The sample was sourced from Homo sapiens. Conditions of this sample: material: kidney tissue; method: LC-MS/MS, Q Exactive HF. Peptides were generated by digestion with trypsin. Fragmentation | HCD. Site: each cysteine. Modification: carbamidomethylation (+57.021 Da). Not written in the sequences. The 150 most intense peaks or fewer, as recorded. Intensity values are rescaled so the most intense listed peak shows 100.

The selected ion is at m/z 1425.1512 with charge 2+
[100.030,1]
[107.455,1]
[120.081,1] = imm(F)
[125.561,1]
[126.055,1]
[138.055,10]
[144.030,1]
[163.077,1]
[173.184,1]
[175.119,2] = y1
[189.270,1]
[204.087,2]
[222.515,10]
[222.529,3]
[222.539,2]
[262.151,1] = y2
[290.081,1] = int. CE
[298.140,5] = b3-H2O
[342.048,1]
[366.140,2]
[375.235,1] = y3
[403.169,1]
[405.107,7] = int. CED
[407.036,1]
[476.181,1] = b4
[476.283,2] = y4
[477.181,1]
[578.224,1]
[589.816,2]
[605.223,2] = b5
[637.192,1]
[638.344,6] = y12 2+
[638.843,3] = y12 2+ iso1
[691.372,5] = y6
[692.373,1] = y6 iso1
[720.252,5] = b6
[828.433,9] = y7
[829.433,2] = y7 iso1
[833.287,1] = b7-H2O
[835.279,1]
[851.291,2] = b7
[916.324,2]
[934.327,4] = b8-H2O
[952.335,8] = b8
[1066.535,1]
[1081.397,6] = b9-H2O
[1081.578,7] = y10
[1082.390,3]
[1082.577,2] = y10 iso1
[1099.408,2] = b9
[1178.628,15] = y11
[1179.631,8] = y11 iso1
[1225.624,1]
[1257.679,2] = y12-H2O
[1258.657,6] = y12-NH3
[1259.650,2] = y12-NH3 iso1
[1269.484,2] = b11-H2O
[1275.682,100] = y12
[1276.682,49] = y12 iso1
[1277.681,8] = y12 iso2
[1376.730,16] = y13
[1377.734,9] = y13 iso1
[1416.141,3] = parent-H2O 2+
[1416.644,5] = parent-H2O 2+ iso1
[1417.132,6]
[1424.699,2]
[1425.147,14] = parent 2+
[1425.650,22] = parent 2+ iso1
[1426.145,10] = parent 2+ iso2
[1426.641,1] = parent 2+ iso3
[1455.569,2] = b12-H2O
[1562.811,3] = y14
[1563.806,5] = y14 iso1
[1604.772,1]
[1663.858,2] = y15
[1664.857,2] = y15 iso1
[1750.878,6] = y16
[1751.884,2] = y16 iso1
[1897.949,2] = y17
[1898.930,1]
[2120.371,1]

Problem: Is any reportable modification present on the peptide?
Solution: No.

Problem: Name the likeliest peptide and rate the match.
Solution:
1) DTVCEDMTFSTWTPPPGVHSQTLSR: 0.99

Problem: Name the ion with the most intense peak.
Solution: m/z: 1275.682 | Ion: y12 | Description: the last 12 residues (PPPGVHSQTLSR), charge 1+

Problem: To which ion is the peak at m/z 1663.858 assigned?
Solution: m/z 1663.858 represents y15, namely the last 15 residues (TWTPPPGVHSQTLSR), charge 1+.

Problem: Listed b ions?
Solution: b4, b5, b6, b7, b8 and b9.